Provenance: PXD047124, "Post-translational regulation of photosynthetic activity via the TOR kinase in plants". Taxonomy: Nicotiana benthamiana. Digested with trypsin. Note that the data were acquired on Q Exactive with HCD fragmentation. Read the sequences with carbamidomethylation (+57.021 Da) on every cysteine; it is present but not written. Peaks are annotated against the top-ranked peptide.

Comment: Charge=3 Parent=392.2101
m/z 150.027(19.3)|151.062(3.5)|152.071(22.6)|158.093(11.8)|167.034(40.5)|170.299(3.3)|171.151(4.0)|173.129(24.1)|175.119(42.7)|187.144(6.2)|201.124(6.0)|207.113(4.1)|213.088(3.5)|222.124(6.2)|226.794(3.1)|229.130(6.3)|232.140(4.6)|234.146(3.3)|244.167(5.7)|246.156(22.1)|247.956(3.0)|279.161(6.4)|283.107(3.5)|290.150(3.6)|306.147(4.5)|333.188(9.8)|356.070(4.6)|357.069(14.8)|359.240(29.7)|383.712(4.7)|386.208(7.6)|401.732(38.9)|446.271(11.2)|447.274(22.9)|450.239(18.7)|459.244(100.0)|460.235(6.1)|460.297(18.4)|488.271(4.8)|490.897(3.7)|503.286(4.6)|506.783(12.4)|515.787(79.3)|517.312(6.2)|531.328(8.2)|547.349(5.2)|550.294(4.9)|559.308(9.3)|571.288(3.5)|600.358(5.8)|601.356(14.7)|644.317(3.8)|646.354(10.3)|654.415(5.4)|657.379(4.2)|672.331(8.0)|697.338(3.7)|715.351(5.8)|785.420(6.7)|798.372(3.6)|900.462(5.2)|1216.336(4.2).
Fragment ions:
175.12	y1 +R
246.16	y2 +A
359.24	y3 +L
531.33	y5 +AT
646.35	y6 +D
401.73	y7++ +R
459.24	y8++ +D
515.79	y9++ +I
559.31	y10++ +S
715.35	b7
158.09	y1-NH3
229.13	y2-NH3
785.42	y7-NH3
900.46	y8-NH3
450.24	y8-H2O++
506.78	y9-H2O++
550.29	y10-H2O++
697.34	b7-H2O
798.37	b8-H2O
386.21	prec-H2O+++
173.13	int(SI-CO)
201.12	int(SI)
Candidate sequences:
1. GSIDRDATLAR | 0.99
Modifications: none
Calculated mass: 1173.6102 Da
Matched intensity: 59%
Bond coverage: 10 of 10
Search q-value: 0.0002
Neutral mass: 1173.608 Da